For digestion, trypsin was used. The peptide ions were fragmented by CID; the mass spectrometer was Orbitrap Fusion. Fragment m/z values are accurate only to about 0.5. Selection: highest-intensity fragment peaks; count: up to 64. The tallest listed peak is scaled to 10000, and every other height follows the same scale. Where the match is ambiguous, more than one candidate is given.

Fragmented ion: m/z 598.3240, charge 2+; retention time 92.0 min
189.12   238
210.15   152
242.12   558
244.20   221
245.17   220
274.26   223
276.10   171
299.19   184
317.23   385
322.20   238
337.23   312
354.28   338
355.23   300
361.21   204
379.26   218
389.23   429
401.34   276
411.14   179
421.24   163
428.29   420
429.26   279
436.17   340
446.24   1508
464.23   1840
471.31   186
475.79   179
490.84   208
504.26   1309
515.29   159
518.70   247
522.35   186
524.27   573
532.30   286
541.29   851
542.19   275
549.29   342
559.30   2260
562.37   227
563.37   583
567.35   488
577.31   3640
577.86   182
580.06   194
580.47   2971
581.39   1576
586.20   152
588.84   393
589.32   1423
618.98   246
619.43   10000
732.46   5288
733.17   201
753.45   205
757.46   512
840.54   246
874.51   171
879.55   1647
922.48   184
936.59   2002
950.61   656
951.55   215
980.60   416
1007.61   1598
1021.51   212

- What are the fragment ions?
  - y2+ +VR, 274.26
- y4+ +TF, 522.35
- y5+ +P, 619.43
- y6+ +L, 732.46
- y7+ +F, 879.55
- y8+ +G, 936.59
- y9+ +A, 1007.61
- b2+ +TS, 189.12
- b4+ +AG, 317.23
- b5+ +F, 464.23
- b6+ +L, 577.31
- b9+ +PTF, 922.48
- b10+ +V, 1021.51
- b3-H2O+, 242.12
- b4-H2O+, 299.19
- b5-H2O+, 446.24
- b6-H2O+, 559.30
- b8-H2O+, 757.46
- y9++ or y4-H2O+, 504.26
- parent-H2O++, 589.32

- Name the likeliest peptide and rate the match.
  TSAGFLPTFVR
ID confidence: 0.99

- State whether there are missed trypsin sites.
  There are none.